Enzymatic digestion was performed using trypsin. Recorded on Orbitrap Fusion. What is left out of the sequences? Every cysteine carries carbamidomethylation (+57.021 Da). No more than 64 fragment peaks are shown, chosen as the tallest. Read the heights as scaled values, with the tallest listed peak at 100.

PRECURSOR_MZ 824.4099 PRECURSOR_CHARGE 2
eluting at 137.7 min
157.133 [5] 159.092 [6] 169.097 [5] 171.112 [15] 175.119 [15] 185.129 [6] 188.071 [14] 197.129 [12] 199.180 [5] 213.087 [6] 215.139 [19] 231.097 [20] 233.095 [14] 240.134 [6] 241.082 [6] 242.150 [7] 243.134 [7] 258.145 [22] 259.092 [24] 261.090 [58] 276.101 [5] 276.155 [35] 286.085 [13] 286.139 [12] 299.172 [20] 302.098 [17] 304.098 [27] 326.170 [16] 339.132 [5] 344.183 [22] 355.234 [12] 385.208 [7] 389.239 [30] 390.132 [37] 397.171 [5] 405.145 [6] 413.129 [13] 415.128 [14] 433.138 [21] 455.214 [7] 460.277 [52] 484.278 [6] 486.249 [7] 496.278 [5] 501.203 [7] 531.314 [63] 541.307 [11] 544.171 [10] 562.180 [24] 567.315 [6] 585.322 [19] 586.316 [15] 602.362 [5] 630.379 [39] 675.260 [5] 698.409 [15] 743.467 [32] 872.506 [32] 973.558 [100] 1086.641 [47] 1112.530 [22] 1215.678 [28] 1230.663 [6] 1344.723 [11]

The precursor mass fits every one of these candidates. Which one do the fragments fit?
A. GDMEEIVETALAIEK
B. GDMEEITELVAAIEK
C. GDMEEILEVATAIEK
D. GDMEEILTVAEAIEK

B

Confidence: high
Labelled peaks: {"y2": 276.155, "y3": 389.239, "y4": 460.277, "y5": 531.314, "y6": 630.379, "y7": 743.467, "y8": 872.506, "y9": 973.558, "y10": 1086.641, "y11": 1215.678, "y12": 1344.723, "b3": 304.098, "b4": 433.138, "b5": 562.180, "b6": 675.260, "y2-H2O": 258.145, "b3-H2O": 286.085, "b4-H2O": 415.128, "b5-H2O": 544.171, "a3": 276.101, "a4": 405.145, "int. AI-CO": 157.133, "int. VA": 171.112, "int. AI": 185.129, "int. IT-H2O": 197.129, "int. TE-H2O": 213.087, "int. IT": 215.139, "int. TE": 231.097, "int. ME-CO": 233.095, "int. EE-H2O": 241.082, "int. VAA": 242.150, "int. EI": 243.134, "int. EE": 259.092, "int. ME": 261.090, "int. EIT-H2O": 326.170, "int. EIT": 344.183, "int. LVAA": 355.234, "int. AAIE": 385.208, "int. MEE": 390.132}